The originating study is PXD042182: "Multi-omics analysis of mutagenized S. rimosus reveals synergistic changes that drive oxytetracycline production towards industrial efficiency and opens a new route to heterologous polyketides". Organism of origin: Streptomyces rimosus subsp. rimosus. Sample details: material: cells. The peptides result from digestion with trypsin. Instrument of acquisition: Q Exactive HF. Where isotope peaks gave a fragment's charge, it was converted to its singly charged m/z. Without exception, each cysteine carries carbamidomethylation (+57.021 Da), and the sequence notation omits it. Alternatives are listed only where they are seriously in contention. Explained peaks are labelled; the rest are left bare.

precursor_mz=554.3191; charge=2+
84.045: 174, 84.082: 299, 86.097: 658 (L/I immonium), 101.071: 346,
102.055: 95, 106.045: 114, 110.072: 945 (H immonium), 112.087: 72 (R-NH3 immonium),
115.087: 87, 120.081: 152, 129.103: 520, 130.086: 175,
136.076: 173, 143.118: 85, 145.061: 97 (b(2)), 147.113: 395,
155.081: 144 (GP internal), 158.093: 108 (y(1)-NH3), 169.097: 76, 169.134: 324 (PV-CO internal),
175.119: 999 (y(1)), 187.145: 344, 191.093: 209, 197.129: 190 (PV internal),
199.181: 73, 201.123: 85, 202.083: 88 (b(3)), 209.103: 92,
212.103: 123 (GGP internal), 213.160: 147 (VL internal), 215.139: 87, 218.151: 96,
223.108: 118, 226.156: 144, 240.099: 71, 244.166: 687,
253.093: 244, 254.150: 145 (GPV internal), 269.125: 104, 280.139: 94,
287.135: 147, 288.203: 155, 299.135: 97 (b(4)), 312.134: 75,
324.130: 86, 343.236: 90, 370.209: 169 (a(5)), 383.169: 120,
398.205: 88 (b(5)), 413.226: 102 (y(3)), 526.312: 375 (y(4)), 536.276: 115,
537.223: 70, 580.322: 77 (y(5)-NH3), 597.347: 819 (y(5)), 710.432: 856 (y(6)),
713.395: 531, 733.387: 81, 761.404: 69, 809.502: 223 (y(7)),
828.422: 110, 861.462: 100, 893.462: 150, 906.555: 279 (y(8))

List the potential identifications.
SGGPVLALHTR
Certainty: almost certain
Next best: none found

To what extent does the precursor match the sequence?
Taking 554.3171 as the calculated m/z, the error equals +3.6 ppm.

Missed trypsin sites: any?
None were missed.